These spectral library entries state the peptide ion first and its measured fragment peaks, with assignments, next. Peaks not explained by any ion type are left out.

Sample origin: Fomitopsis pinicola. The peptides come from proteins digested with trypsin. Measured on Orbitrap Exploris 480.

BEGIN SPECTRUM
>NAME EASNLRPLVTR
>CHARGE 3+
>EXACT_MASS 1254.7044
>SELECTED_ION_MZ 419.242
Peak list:
158.092/110 "y1-NH3"
173.092/111 "a2"
175.119/628 "y1"
183.077/216 "b2-H2O"
276.166/116 "y2"
293.190/174 "y5 2+"
371.239/379 "y6 2+"
375.235/179 "y3"
427.782/502 "y7 2+"
484.803/391 "y8 2+"
519.809/171 "y9-NH3 2+"
528.320/999 "y9 2+"
563.838/204 "y10 2+"
585.370/558 "y5"
END SPECTRUM
Posterior probability: 0.99